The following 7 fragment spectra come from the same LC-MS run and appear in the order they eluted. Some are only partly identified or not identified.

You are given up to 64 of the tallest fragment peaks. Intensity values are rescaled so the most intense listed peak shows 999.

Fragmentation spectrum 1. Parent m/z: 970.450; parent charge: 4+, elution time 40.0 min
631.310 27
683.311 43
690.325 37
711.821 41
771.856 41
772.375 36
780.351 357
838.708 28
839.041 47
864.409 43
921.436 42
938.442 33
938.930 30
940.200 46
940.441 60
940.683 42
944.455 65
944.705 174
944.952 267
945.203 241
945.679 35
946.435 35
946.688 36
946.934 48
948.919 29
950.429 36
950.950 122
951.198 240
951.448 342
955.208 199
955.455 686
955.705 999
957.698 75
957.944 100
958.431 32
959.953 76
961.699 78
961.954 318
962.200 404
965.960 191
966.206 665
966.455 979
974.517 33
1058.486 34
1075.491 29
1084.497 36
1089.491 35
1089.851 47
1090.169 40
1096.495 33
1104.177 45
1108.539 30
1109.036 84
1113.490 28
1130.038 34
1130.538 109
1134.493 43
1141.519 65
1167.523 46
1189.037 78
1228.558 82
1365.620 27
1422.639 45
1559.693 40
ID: QPGSTVHGRLETTHGQ[Deamidated]TGDTTRHGHSGYGQSTQTGSR as its M+1 isotope
Assignment confidence: 40%
Next best: Q[Deamidated]PGSTVHGRLETTHGQTGDTTRHGHSGYGQSTQTGSR as its M+1 isotope (prob. 30%); QPGSTVHGRLETTHGQTGDTTRHGHSGYGQSTQTGSR as its M+2 isotope (prob. 20%)
The 1 Da shift has two readings: isotope or deamidation.
Peak labels for the leading candidate:
631.310 27 y6-H2O+
683.311 43 y13++
690.325 37 b7-NH3+
711.821 41 y14++
771.856 41 unassigned
772.375 36 unassigned
780.351 357 y15++
838.708 28 y24+++
839.041 47 y24+++ isotope
864.409 43 y8+
921.436 42 y9+
938.442 33 unassigned
938.930 30 unassigned
940.200 46 unassigned
940.441 60 unassigned
940.683 42 unassigned
944.455 65 unassigned
944.705 174 unassigned
944.952 267 unassigned
945.203 241 unassigned
945.679 35 unassigned
946.435 35 unassigned
946.688 36 unassigned
946.934 48 unassigned
948.919 29 unassigned
950.429 36 unassigned
950.950 122 y18-NH3++
951.198 240 unassigned
951.448 342 y18-NH3++ isotope
955.208 199 unassigned
955.455 686 unassigned
955.705 999 unassigned
957.698 75 unassigned
957.944 100 unassigned
958.431 32 unassigned
959.953 76 unassigned
961.699 78 unassigned
961.954 318 unassigned
962.200 404 unassigned
965.960 191 parent-NH3++++
966.206 665 parent-NH3++++ isotope
966.455 979 parent-NH3++++ 2nd isotope
974.517 33 unassigned
1058.486 34 unassigned
1075.491 29 unassigned
1084.497 36 y10+
1089.491 35 unassigned
1089.851 47 unassigned
1090.169 40 unassigned
1096.495 33 unassigned
1104.177 45 unassigned
1108.539 30 unassigned
1109.036 84 unassigned
1113.490 28 unassigned
1130.038 34 unassigned
1130.538 109 unassigned
1134.493 43 unassigned
1141.519 65 y11+
1167.523 46 unassigned
1189.037 78 y23++
1228.558 82 y12+
1365.620 27 y13+
1422.639 45 y14+
1559.693 40 y15+

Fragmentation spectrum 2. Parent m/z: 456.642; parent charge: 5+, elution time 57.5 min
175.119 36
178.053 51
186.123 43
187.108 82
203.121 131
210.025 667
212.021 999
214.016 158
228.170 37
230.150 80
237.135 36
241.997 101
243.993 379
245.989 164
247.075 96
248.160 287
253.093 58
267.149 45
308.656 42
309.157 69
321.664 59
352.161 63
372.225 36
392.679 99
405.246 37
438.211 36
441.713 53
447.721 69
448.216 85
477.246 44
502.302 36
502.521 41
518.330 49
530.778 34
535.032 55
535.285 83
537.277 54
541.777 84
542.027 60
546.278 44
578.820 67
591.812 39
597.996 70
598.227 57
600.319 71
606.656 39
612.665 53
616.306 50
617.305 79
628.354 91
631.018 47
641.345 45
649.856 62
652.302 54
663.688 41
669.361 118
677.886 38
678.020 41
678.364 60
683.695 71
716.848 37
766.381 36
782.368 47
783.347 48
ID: VMDVHDGKVVSTHEQVLR[Deamidated]TK
Assignment confidence: 40%
Next best: anything else (prob. 60%)
Peak labels:
175.119 36 unassigned
178.053 51 unassigned
186.123 43 unassigned
187.108 82 unassigned
203.121 131 a2+
210.025 667 unassigned
212.021 999 unassigned
214.016 158 unassigned
228.170 37 unassigned
230.150 80 y2-H2O+
237.135 36 unassigned
241.997 101 unassigned
243.993 379 unassigned
245.989 164 unassigned
247.075 96 unassigned
248.160 287 y2+
253.093 58 unassigned
267.149 45 unassigned
308.656 42 unassigned
309.157 69 unassigned
321.664 59 unassigned
352.161 63 unassigned
372.225 36 unassigned
392.679 99 unassigned
405.246 37 y3+
438.211 36 unassigned
441.713 53 b8++
447.721 69 unassigned
448.216 85 unassigned
477.246 44 unassigned
502.302 36 unassigned
502.521 41 unassigned
518.330 49 y4+
530.778 34 unassigned
535.032 55 unassigned
535.285 83 unassigned
537.277 54 unassigned
541.777 84 unassigned
542.027 60 unassigned
546.278 44 unassigned
578.820 67 unassigned
591.812 39 y10-NH3++
597.996 70 unassigned
598.227 57 unassigned
600.319 71 y10++
606.656 39 unassigned
612.665 53 unassigned
616.306 50 unassigned
617.305 79 unassigned
628.354 91 unassigned
631.018 47 unassigned
641.345 45 y11-NH3++
649.856 62 y11++
652.302 54 unassigned
663.688 41 unassigned
669.361 118 unassigned
677.886 38 unassigned
678.020 41 b18+++
678.364 60 unassigned
683.695 71 y18+++
716.848 37 unassigned
766.381 36 unassigned
782.368 47 unassigned
783.347 48 unassigned

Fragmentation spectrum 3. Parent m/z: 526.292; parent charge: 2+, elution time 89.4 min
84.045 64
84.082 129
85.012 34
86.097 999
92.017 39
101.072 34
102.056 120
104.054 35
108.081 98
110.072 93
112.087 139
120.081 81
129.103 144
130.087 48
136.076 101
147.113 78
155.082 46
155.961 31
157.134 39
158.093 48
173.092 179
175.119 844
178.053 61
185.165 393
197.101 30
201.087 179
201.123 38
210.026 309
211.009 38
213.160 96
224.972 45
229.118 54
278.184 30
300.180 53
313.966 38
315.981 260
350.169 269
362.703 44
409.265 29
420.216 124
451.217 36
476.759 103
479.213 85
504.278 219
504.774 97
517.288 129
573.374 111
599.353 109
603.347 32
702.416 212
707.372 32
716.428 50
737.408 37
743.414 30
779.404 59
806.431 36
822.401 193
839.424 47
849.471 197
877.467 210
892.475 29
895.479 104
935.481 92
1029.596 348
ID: VLDELTLAR, carrying a sodium ion in place of a proton (+21.982 Da) at an undetermined site
Assignment confidence: 90%
Peak labels:
84.045 64 imm E-H2O
84.082 129 unassigned
85.012 34 unassigned
86.097 999 imm L/I
92.017 39 unassigned
101.072 34 unassigned
102.056 120 imm E
104.054 35 unassigned
108.081 98 unassigned
110.072 93 unassigned
112.087 139 imm R-NH3
120.081 81 unassigned
129.103 144 unassigned
130.087 48 unassigned
136.076 101 unassigned
147.113 78 unassigned
155.082 46 unassigned
155.961 31 unassigned
157.134 39 unassigned
158.093 48 y1-NH3+
173.092 179 unassigned
175.119 844 y1+
178.053 61 unassigned
185.165 393 a2+
197.101 30 unassigned
201.087 179 unassigned
201.123 38 unassigned
210.026 309 unassigned
211.009 38 unassigned
213.160 96 b2+
224.972 45 unassigned
229.118 54 unassigned
278.184 30 y5-H2O++
300.180 53 unassigned
313.966 38 unassigned
315.981 260 unassigned
350.169 269 b3+
362.703 44 unassigned
409.265 29 unassigned
420.216 124 y7++
451.217 36 a4+
476.759 103 y8++
479.213 85 b4+
504.278 219 unassigned
504.774 97 unassigned
517.288 129 parent-H2O++
573.374 111 y5+
599.353 109 unassigned
603.347 32 unassigned
702.416 212 y6+
707.372 32 unassigned
716.428 50 unassigned
737.408 37 unassigned
743.414 30 unassigned
779.404 59 unassigned
806.431 36 b7+
822.401 193 y7-NH3+
839.424 47 y7+
849.471 197 a8+
877.467 210 b8+
892.475 29 unassigned
895.479 104 unassigned
935.481 92 y8-NH3+
1029.596 348 unassigned

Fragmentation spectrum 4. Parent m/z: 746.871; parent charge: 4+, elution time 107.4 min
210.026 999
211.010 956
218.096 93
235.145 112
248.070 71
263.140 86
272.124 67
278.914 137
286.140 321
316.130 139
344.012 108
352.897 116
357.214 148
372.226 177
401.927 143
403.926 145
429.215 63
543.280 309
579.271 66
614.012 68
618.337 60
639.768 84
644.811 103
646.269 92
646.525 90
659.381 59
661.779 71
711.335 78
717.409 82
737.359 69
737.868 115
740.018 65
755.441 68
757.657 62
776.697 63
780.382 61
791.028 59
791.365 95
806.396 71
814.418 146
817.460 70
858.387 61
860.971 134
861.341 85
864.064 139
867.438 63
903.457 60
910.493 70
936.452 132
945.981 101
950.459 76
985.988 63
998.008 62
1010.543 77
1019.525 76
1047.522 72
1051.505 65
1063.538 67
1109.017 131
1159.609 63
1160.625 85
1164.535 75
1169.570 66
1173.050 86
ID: LGDVYVNDAFGTAHR[Deamidated]AHSSMVGVNLPQK
Assignment confidence: 25%
Next best: anything else (prob. 75%)
Peak labels:
210.026 999 unassigned
211.010 956 unassigned
218.096 93 unassigned
235.145 112 unassigned
248.070 71 unassigned
263.140 86 unassigned
272.124 67 unassigned
278.914 137 unassigned
286.140 321 b3+
316.130 139 unassigned
344.012 108 unassigned
352.897 116 unassigned
357.214 148 unassigned
372.226 177 y3+
401.927 143 unassigned
403.926 145 unassigned
429.215 63 unassigned
543.280 309 unassigned
579.271 66 unassigned
614.012 68 unassigned
618.337 60 unassigned
639.768 84 unassigned
644.811 103 unassigned
646.269 92 unassigned
646.525 90 unassigned
659.381 59 unassigned
661.779 71 unassigned
711.335 78 unassigned
717.409 82 unassigned
737.359 69 unassigned
737.868 115 unassigned
740.018 65 unassigned
755.441 68 y7+
757.657 62 unassigned
776.697 63 unassigned
780.382 61 unassigned
791.028 59 unassigned
791.365 95 unassigned
806.396 71 unassigned
814.418 146 unassigned
817.460 70 unassigned
858.387 61 b8-H2O+
860.971 134 unassigned
861.341 85 unassigned
864.064 139 unassigned
867.438 63 y24+++
903.457 60 unassigned
910.493 70 unassigned
936.452 132 unassigned
945.981 101 y18++
950.459 76 unassigned
985.988 63 unassigned
998.008 62 unassigned
1010.543 77 unassigned
1019.525 76 y19++
1047.522 72 unassigned
1051.505 65 unassigned
1063.538 67 unassigned
1109.017 131 unassigned
1159.609 63 y11+
1160.625 85 unassigned
1164.535 75 unassigned
1169.570 66 y22++
1173.050 86 unassigned

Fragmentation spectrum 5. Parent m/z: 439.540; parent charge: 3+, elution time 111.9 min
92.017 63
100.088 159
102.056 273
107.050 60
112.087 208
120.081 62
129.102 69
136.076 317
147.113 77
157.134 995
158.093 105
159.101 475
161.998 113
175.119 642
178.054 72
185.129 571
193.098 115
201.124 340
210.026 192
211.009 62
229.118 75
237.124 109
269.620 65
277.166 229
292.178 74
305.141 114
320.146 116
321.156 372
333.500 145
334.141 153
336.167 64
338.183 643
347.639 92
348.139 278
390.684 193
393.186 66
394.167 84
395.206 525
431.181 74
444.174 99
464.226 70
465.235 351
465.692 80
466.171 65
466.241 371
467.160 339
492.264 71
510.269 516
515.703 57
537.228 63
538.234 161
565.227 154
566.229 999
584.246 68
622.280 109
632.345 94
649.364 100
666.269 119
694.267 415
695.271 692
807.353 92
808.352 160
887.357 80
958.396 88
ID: LALDVEIATYR, carrying an iron(III) ion in place of three protons (+52.911 Da) at an undetermined site
Assignment confidence: 90%
Peak labels:
92.017 63 unassigned
100.088 159 unassigned
102.056 273 imm E
107.050 60 unassigned
112.087 208 imm R-NH3
120.081 62 unassigned
129.102 69 unassigned
136.076 317 imm Y
147.113 77 unassigned
157.134 995 a2+
158.093 105 y1-NH3+
159.101 475 unassigned
161.998 113 unassigned
175.119 642 y1+
178.054 72 unassigned
185.129 571 b2+
193.098 115 unassigned
201.124 340 unassigned
210.026 192 unassigned
211.009 62 unassigned
229.118 75 unassigned
237.124 109 unassigned
269.620 65 unassigned
277.166 229 unassigned
292.178 74 unassigned
305.141 114 unassigned
320.146 116 unassigned
321.156 372 y2-NH3+
333.500 145 unassigned
334.141 153 unassigned
336.167 64 unassigned
338.183 643 y2+
347.639 92 unassigned
348.139 278 unassigned
390.684 193 unassigned
393.186 66 unassigned
394.167 84 unassigned
395.206 525 unassigned
431.181 74 unassigned
444.174 99 unassigned
464.226 70 unassigned
465.235 351 unassigned
465.692 80 unassigned
466.171 65 unassigned
466.241 371 unassigned
467.160 339 unassigned
492.264 71 unassigned
510.269 516 y4+
515.703 57 unassigned
537.228 63 a5+
538.234 161 unassigned
565.227 154 b5+
566.229 999 unassigned
584.246 68 unassigned
622.280 109 unassigned
632.345 94 unassigned
649.364 100 unassigned
666.269 119 a6+
694.267 415 b6+
695.271 692 unassigned
807.353 92 b7+
808.352 160 unassigned
887.357 80 unassigned
958.396 88 unassigned

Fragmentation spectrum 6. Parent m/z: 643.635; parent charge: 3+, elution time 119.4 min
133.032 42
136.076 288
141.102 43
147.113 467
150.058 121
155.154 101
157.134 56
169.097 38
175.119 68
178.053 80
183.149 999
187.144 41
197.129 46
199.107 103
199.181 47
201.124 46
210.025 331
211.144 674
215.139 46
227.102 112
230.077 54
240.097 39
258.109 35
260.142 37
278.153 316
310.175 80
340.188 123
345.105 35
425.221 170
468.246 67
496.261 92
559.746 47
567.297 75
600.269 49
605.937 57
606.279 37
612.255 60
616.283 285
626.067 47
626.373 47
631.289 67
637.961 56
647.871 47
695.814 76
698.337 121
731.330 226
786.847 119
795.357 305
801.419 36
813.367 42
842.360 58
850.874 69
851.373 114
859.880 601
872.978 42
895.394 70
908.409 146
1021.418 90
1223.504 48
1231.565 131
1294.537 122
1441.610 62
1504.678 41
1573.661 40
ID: [Delta:H(2)C(2)]-LAEQAERYEDMAAFMK
Assignment confidence: 75%
Next best: anything else (prob. 25%)
Peak labels:
133.032 42 unassigned
136.076 288 imm Y
141.102 43 unassigned
147.113 467 y1+
150.058 121 unassigned
155.154 101 unassigned
157.134 56 unassigned
169.097 38 unassigned
175.119 68 unassigned
178.053 80 unassigned
183.149 999 a2+
187.144 41 unassigned
197.129 46 unassigned
199.107 103 unassigned
199.181 47 unassigned
201.124 46 unassigned
210.025 331 unassigned
211.144 674 b2+
215.139 46 unassigned
227.102 112 unassigned
230.077 54 unassigned
240.097 39 int(EQ-H2O)
258.109 35 int(EQ)
260.142 37 y2-H2O+
278.153 316 y2+
310.175 80 unassigned
340.188 123 b3+
345.105 35 unassigned
425.221 170 y3+
468.246 67 b4+
496.261 92 y4+
559.746 47 unassigned
567.297 75 y5+
600.269 49 unassigned
605.937 57 unassigned
606.279 37 unassigned
612.255 60 unassigned
616.283 285 b10++
626.067 47 unassigned
626.373 47 unassigned
631.289 67 y10++
637.961 56 parent-NH3+++
647.871 47 unassigned
695.814 76 y11++
698.337 121 y6+
731.330 226 y12++
786.847 119 y13-NH3++
795.357 305 y13++
801.419 36 unassigned
813.367 42 y7+
842.360 58 unassigned
850.874 69 y14-H2O++
851.373 114 y14-NH3++
859.880 601 y14++
872.978 42 unassigned
895.394 70 y15++
908.409 146 unassigned
1021.418 90 unassigned
1223.504 48 unassigned
1231.565 131 b10+
1294.537 122 unassigned
1441.610 62 unassigned
1504.678 41 b13+
1573.661 40 unassigned

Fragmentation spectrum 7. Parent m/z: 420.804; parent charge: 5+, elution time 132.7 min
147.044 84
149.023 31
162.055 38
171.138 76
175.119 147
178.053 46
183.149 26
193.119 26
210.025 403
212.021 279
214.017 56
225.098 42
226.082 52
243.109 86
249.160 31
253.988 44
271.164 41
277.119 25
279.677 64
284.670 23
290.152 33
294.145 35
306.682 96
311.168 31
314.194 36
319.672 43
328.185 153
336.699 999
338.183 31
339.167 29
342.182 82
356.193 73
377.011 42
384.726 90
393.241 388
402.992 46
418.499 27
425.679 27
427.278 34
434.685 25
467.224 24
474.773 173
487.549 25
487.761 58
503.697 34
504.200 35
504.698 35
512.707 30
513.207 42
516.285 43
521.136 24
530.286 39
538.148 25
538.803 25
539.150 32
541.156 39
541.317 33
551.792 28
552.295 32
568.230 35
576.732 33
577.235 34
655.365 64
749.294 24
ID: QNLEPLFEQYINNLRR and an iron(III) ion in place of three protons (+52.911 Da), position not fixed by the fragments
Assignment confidence: 90%
Peak labels:
147.044 84 unassigned
149.023 31 unassigned
162.055 38 unassigned
171.138 76 unassigned
175.119 147 y1+
178.053 46 unassigned
183.149 26 unassigned
193.119 26 unassigned
210.025 403 unassigned
212.021 279 unassigned
214.017 56 unassigned
225.098 42 b2-H2O+
226.082 52 b2-NH3+
243.109 86 b2+
249.160 31 unassigned
253.988 44 unassigned
271.164 41 y4-NH3++
277.119 25 int(FE)
279.677 64 y4++
284.670 23 unassigned
290.152 33 unassigned
294.145 35 unassigned
306.682 96 unassigned
311.168 31 unassigned
314.194 36 y2-NH3+
319.672 43 unassigned
328.185 153 y5-NH3++
336.699 999 y5++
338.183 31 b3-H2O+
339.167 29 b3-NH3+
342.182 82 unassigned
356.193 73 b3+
377.011 42 unassigned
384.726 90 y6-NH3++
393.241 388 y6++
402.992 46 unassigned
418.499 27 unassigned
425.679 27 unassigned
427.278 34 y3-NH3+
434.685 25 unassigned
467.224 24 unassigned
474.773 173 y7++
487.549 25 unassigned
487.761 58 unassigned
503.697 34 unassigned
504.200 35 unassigned
504.698 35 unassigned
512.707 30 unassigned
513.207 42 unassigned
516.285 43 unassigned
521.136 24 unassigned
530.286 39 y8-NH3++
538.148 25 b4+
538.803 25 y8++
539.150 32 unassigned
541.156 39 unassigned
541.317 33 y4-NH3+
551.792 28 unassigned
552.295 32 unassigned
568.230 35 unassigned
576.732 33 unassigned
577.235 34 unassigned
655.365 64 y5-NH3+
749.294 24 unassigned

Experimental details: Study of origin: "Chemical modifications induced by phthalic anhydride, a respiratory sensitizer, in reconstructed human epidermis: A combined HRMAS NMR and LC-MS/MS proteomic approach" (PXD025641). The sample was prepared from Homo sapiens. Proteins precipitated with ammonium acetate in methanol, reduced with DTT, alkylated with iodoacetamide, trypsin digested; C18 nanoLC (160 min gradient), Orbitrap with HCD fragmentation, data-dependent MS/MS. Experimental condition: material: reconstructed human epidermis. For digestion, trypsin was used. Data were collected on Q Exactive HF.